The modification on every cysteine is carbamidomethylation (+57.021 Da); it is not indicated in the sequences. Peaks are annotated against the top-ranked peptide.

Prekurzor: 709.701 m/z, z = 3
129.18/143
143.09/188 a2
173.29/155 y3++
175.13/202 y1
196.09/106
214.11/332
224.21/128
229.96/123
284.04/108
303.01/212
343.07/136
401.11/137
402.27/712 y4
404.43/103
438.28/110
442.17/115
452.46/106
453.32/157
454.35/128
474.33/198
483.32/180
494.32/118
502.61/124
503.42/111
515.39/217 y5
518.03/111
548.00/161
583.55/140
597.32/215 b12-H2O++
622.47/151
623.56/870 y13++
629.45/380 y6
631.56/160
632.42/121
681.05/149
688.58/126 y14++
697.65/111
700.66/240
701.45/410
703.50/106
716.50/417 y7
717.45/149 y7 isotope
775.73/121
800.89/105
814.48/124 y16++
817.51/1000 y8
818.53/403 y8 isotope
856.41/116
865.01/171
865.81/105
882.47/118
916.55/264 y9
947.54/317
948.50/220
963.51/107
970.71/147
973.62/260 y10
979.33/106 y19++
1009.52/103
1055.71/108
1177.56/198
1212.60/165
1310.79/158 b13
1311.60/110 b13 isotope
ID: AVMVVHN(deam)ETATGVTSNIGAVR [moderate]
Precursor neutral mass: 2126.081 Da

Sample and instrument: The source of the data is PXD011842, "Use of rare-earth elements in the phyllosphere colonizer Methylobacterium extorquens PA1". The sample originates from Methylorubrum extorquens PA1. The sample: strain: PA1; material: bacterial cells. Protein cleavage by trypsin. Instrument: Orbitrap Fusion, HCD. Fragment tolerance: 0.5 m/z.